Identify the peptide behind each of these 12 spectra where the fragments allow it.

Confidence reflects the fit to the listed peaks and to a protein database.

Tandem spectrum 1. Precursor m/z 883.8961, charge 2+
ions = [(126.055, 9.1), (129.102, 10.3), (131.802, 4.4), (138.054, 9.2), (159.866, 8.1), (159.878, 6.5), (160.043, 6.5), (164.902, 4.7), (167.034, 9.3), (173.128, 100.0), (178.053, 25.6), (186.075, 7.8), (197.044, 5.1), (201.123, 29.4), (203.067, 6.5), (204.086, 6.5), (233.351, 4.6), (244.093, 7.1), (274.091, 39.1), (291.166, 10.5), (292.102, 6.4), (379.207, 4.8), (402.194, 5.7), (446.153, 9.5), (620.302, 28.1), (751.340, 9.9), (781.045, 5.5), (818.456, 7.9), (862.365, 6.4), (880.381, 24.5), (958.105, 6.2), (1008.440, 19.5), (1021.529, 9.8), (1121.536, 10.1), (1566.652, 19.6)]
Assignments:
- y1-18, 129.10
- a2, 173.13
- b2, 201.12
- internal SD, 203.07
- internal NE, 244.09
- y3, 291.17
- y4-17, 402.19
- internal SDNE, 446.15
- y6, 620.30
- y7, 751.34
- y8-18, 862.37
- y8, 880.38
- y9, 1008.44
Proposed sequence: TVSDNELQEMSNQGSK 90%
Taxon: Homo sapiens
Observed mass: 1765.778 Da

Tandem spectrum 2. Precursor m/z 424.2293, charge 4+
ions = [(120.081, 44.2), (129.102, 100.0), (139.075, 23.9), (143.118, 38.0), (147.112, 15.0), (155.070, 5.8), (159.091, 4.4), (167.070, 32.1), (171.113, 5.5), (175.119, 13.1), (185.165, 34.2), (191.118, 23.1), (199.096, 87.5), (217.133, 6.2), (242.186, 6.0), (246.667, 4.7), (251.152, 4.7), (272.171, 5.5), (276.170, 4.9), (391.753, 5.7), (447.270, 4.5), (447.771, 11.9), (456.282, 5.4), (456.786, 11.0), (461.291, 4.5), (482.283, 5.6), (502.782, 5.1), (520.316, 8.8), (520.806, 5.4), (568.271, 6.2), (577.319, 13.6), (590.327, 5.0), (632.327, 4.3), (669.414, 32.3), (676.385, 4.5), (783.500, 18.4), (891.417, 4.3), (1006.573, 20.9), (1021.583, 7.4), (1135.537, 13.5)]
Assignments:
- Imm-F, 120.08
- y1-18, 129.10
- y1, 147.11
- Imm-W, 159.09
- a2, 185.17
- y9^2+, 568.27
- y4, 590.33
- y7, 891.42
- y9, 1135.54
Proposed sequence: IVAFKPFDGEEWKK 90%
Taxon: Homo sapiens
Observed mass: 1692.888 Da

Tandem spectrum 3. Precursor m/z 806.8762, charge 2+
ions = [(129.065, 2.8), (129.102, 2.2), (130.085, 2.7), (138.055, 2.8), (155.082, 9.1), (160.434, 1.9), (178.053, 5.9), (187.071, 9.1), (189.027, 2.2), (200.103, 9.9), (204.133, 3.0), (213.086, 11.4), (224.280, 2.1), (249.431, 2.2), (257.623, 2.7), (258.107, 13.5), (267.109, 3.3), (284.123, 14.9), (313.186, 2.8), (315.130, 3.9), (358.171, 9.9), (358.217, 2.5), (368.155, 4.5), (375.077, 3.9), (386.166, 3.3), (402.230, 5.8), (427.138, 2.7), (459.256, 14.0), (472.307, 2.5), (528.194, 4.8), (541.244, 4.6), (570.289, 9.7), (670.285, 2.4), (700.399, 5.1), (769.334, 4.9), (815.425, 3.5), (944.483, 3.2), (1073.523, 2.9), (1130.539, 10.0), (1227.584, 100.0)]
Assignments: -
Proposed sequence: no reliable match
Observed mass: 1611.738 Da

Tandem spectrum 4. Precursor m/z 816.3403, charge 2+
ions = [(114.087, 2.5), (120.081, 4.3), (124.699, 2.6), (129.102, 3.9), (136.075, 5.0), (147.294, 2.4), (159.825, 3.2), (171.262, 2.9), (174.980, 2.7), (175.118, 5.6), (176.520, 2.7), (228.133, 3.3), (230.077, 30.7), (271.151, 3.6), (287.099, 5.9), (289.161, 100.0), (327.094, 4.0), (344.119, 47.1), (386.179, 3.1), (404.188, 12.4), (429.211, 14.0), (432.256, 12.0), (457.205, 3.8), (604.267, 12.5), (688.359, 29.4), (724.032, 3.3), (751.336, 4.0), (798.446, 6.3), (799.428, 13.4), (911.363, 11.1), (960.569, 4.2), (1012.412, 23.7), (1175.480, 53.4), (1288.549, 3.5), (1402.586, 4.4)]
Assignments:
- Imm-F, 120.08
- Imm-Y, 136.08
- y1, 175.12
- internal GGI, 228.13
- b2, 230.08
- y2-18, 271.15
- b3, 287.10
- y2, 289.16
- b4-17, 327.09
- b4, 344.12
- y3-18, 386.18
- y3, 404.19
- a5, 429.21
- b5, 457.21
- y5, 604.27
- y6, 751.34
- y7, 911.36
- y8, 1012.41
- y9, 1175.48
- y10, 1288.55
Proposed sequence: NDGGIYTC[+57.0215]FAEN[+0.9840]NR 98%
Taxon: Homo sapiens
Observed mass: 1630.666 Da

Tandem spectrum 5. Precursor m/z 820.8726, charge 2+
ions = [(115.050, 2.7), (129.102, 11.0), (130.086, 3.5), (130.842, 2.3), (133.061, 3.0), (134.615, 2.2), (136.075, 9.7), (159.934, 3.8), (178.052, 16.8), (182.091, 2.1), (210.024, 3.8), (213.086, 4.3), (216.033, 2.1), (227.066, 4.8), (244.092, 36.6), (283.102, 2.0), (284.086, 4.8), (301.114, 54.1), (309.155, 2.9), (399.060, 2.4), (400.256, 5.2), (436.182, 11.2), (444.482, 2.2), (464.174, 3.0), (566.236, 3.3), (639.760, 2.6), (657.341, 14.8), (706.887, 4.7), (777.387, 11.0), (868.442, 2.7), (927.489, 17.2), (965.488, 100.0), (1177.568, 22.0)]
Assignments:
- y1-18, 129.10
- y1-17, 130.09
- Imm-Y, 136.08
- internal PD, 213.09
- b2-17, 227.07
- b2, 244.09
- b3-18, 283.10
- b3-17, 284.09
- b3, 301.11
- internal PPN, 309.16
- y4, 400.26
- a4, 436.18
- b4, 464.17
- internal PPNPC[+57.0215], 566.24
- y6, 657.34
- y8, 868.44
- y9, 965.49
- y11, 1177.57
Proposed sequence: DQGYPDPPNPC[+57.0215]PVGK 99%
Taxon: Homo sapiens
Observed mass: 1639.731 Da

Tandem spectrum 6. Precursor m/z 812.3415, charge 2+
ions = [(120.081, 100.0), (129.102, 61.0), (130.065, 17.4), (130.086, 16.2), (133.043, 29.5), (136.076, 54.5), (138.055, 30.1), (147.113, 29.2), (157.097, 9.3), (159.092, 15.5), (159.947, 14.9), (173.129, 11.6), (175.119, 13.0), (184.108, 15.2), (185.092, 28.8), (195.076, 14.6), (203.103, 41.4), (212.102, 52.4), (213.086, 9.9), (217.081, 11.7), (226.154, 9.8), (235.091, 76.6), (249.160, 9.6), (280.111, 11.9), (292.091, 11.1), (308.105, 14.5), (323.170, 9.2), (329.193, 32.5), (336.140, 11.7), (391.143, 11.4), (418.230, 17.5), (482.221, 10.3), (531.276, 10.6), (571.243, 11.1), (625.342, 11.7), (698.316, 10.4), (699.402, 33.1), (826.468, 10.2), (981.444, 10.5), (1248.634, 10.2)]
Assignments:
- Imm-F, 120.08
- Imm-C(cam), 133.04
- Imm-W, 159.09
- a2, 184.11
- b2-17, 195.08
- b2, 212.10
- y2-18, 217.08
- y2, 235.09
- y3, 336.14
- b9-18^2+, 482.22
- b10^2+, 571.24
- b7, 698.32
- b9, 981.44
Proposed sequence: NPDADKGPWC[+57.0215]FTTD 90%
Taxon: Homo sapiens
Observed mass: 1622.668 Da

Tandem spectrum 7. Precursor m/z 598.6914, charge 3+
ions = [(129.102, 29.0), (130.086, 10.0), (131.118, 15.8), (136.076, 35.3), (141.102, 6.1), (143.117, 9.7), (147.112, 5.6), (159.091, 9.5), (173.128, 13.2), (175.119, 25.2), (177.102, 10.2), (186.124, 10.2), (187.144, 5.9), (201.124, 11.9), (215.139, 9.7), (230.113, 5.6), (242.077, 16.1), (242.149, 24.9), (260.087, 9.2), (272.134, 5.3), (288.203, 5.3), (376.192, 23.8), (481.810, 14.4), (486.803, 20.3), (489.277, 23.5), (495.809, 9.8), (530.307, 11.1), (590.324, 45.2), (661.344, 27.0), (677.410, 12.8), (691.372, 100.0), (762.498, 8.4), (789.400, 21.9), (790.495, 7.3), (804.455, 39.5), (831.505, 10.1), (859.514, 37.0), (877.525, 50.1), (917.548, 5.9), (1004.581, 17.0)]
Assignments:
- internal LS-28, 173.13
- y1, 175.12
- internal LT-28, 187.14
- internal LS, 201.12
- internal LT, 215.14
- b2, 242.15
- y2-17, 272.13
- y3, 376.19
- b8-18^2+, 486.80
- y4, 489.28
- b8^2+, 495.81
- y5, 590.32
- b5, 677.41
- y6, 691.37
- a6, 762.50
- b6, 790.50
- y7, 804.46
- b7-18, 859.51
- b7, 877.53
- y8, 917.55
- y9, 1004.58
Proposed sequence: LQLKH[+57.0215]LSLLTTLSNR 45%; LQLK[+57.0215]HLSLLTTLSNR 20%; [+57.0215]-LQLKHLSLLTTLSNR 10%; another sequence or form 25%
These differ only in where the modification sits.
Observed mass: 1793.052 Da

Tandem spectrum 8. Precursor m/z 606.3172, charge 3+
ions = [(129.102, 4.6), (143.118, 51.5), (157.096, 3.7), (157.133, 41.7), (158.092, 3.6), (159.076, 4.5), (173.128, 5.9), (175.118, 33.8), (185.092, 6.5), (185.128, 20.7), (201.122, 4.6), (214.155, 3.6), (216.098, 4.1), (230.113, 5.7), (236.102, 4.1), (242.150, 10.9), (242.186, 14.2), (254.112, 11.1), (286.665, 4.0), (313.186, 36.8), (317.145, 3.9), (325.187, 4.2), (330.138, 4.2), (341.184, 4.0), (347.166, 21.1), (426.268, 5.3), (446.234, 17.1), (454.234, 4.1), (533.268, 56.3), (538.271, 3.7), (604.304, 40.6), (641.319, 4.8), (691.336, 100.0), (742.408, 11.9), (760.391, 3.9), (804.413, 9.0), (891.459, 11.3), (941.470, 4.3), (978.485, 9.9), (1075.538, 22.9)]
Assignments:
- internal VG-28, 129.10
- internal VG, 157.10
- a2, 157.13
- y1-17, 158.09
- internal SA, 159.08
- internal SL-28, 173.13
- y1, 175.12
- internal SP, 185.09
- b2, 185.13
- internal SL, 201.12
- internal IQ-28, 214.16
- internal QS, 216.10
- internal TQ, 230.11
- internal IQ, 242.15
- b3, 313.19
- internal TQS, 317.15
- y3-17, 330.14
- y3, 347.17
- b4, 426.27
- y4, 446.23
- y5, 533.27
- y11^2+, 538.27
- y6, 604.30
- y7, 691.34
- b7, 742.41
- y8, 804.41
- y9, 891.46
- y10, 978.49
- y11, 1075.54
Proposed sequence: AIQLTQSPSSLSASVGDR 99%
Taxon: Homo sapiens
Observed mass: 1815.930 Da

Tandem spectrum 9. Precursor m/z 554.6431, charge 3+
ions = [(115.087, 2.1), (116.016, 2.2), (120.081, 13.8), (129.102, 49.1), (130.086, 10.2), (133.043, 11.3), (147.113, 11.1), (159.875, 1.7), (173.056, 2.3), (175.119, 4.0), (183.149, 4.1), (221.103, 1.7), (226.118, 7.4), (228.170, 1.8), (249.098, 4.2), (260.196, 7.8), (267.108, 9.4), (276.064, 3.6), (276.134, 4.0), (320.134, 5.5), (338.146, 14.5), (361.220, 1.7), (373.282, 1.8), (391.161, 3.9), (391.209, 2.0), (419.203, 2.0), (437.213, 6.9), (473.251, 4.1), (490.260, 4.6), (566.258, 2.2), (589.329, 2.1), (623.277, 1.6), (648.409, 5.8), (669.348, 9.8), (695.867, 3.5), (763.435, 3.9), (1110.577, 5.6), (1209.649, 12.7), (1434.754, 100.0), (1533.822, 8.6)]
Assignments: -
Proposed sequence: no peptide assigned
Observed mass: 1660.907 Da

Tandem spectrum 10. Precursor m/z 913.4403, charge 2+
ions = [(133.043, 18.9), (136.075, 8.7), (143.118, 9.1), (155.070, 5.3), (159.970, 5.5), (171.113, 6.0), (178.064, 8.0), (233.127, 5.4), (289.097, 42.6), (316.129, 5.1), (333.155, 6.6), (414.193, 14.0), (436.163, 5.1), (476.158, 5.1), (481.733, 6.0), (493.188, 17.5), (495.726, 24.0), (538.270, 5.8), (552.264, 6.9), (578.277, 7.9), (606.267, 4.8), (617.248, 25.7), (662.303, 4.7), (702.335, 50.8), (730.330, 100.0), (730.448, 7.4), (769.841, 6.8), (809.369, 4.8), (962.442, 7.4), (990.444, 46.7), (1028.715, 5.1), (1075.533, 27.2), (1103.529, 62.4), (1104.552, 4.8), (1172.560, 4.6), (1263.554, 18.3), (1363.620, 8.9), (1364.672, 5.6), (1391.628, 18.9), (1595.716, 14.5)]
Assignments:
- Imm-C(cam), 133.04
- Imm-Y, 136.08
- internal GI-28, 143.12
- internal GI, 171.11
- internal C[+57.0215]Q, 289.10
- internal QFG, 333.16
- internal C[+57.0215]QF, 436.16
- internal C[+57.0215]QFG, 493.19
- b7^2+, 495.73
- b8^2+, 552.26
- b4, 617.25
- a5, 702.34
- b5, 730.33
- b11^2+, 769.84
- b6-18, 809.37
- b7, 990.44
- a8, 1075.53
- b8, 1103.53
- b9, 1263.55
- a10, 1363.62
- b10, 1391.63
- b12, 1595.72
Proposed sequence: [+57.0215]-C[+57.0215]RDQLPYIC[+57.0215]QFGIV 50%; C[+57.0215]RD[+57.0215]QLPYIC[+57.0215]QFGIV 20%; another sequence or form 30%
These differ only in where the modification sits.
Observed mass: 1824.866 Da

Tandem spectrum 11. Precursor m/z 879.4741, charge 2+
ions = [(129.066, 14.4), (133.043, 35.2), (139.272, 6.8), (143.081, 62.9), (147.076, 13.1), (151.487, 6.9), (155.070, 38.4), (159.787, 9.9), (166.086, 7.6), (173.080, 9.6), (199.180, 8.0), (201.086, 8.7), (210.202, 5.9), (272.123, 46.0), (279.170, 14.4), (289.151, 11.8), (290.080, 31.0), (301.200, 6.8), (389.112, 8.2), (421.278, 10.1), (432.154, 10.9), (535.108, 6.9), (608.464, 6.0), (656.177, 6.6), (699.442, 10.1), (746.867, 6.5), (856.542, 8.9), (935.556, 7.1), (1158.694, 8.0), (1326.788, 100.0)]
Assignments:
- internal AG, 129.07
- Imm-C(cam), 133.04
- b2, 143.08
- y1, 166.09
- internal AE, 201.09
- b3, 272.12
- y2, 279.17
- internal EC[+57.0215], 290.08
- internal PPLI, 421.28
- b4, 432.15
- y6, 699.44
- y10, 1158.69
- y12, 1326.79
Proposed sequence: AAEC[+57.0215]PAGFVRPPLIIF 90%
Taxon: Homo sapiens
Observed mass: 1756.934 Da

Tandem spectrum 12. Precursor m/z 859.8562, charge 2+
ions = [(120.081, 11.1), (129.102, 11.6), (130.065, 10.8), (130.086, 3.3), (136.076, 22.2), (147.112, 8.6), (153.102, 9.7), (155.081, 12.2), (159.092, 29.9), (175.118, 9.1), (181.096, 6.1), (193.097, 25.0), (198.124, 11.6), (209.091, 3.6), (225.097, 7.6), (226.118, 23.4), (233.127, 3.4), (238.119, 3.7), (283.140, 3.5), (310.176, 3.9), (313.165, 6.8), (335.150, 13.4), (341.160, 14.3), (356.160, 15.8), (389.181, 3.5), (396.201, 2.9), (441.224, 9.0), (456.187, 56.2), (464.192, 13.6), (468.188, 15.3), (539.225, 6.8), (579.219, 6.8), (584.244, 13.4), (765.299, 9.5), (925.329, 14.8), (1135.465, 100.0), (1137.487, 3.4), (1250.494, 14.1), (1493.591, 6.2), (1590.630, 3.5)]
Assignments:
- internal PG, 155.08
- Imm-W, 159.09
- y1, 175.12
- a2, 198.12
- b2, 226.12
- b3, 283.14
- y2, 335.15
- internal PGW, 341.16
- internal PGWD, 456.19
- y3, 464.19
- y4, 579.22
- b5, 584.24
- y5, 765.30
- y6, 925.33
- y8, 1135.47
- y9, 1250.49
- y11, 1493.59
Proposed sequence: [+57.0215]-APGWDPLC[+57.0215]WDEC[+57.0215]R 70%; another sequence or form 30%
Observed mass: 1717.698 Da

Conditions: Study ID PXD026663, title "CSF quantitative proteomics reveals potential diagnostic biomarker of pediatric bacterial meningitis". Sampled organism(s): Homo sapiens. Protein digestion was performed with trypsin. These spectra were measured on Q Exactive. Multiply charged fragments may be listed at their singly charged m/z, since the data were charge-deconvoluted.